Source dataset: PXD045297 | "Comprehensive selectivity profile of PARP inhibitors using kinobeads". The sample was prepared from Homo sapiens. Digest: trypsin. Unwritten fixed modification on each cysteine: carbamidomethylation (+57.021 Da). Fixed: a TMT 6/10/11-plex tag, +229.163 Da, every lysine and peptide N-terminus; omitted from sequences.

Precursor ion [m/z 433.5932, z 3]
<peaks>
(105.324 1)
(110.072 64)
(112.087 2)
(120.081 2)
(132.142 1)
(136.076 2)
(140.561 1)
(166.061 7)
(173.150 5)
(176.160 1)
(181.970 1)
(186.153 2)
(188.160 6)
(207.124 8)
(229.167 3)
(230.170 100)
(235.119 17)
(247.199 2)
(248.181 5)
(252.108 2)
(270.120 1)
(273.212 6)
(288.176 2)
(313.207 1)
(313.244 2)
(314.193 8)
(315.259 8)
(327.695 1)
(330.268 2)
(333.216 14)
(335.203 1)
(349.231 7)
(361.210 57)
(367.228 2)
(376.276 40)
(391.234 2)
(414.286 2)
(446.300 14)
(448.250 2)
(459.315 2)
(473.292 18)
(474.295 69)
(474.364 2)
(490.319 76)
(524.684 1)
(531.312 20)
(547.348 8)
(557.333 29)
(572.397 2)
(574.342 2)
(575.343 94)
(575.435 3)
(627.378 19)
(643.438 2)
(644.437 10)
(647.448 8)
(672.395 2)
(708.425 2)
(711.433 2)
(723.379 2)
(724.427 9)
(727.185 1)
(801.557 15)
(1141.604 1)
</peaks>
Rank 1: MITPHNK, 0.99
Theoretical neutral mass: 1297.7582 Da | Intensity explained: 81% | Bonds covered: 6 of 6 | Protein's organism: Homo sapiens | Termini: one end was not made by the enzyme | Order taken from the database: none
Assigned peaks:
<peaks>
(105.324 1) "?"
(110.072 64) "Imm-H"
(112.087 2) "?"
(120.081 2) "?"
(132.142 1) "?"
(136.076 2) "?"
(140.561 1) "?"
(166.061 7) "?"
(173.150 5) "?"
(176.160 1) "?"
(181.970 1) "?"
(186.153 2) "?"
(188.160 6) "?"
(207.124 8) "internal PH-CO"
(229.167 3) "?"
(230.170 100) "cleaved tag"
(235.119 17) "internal PH"
(247.199 2) "?"
(248.181 5) "?"
(252.108 2) "internal HN"
(270.120 1) "?"
(273.212 6) "?"
(288.176 2) "?"
(313.207 1) "?"
(313.244 2) "?"
(314.193 8) "y3++"
(315.259 8) "?"
(327.695 1) "?"
(330.268 2) "?"
(333.216 14) "a1"
(335.203 1) "?"
(349.231 7) "?"
(361.210 57) "b1"
(367.228 2) "?"
(376.276 40) "y1"
(391.234 2) "?"
(414.286 2) "?"
(446.300 14) "a2"
(448.250 2) "?"
(459.315 2) "?"
(473.292 18) "y2-NH3"
(474.295 69) "b2"
(474.364 2) "?"
(490.319 76) "y2"
(524.684 1) "?"
(531.312 20) "?"
(547.348 8) "a3"
(557.333 29) "b3-H2O"
(572.397 2) "?"
(574.342 2) "?"
(575.343 94) "b3"
(575.435 3) "?"
(627.378 19) "y3"
(643.438 2) "?"
(644.437 10) "?"
(647.448 8) "?"
(672.395 2) "b4"
(708.425 2) "?"
(711.433 2) "?"
(723.379 2) "?"
(724.427 9) "y4"
(727.185 1) "?"
(801.557 15) "?"
(1141.604 1) "?"
</peaks>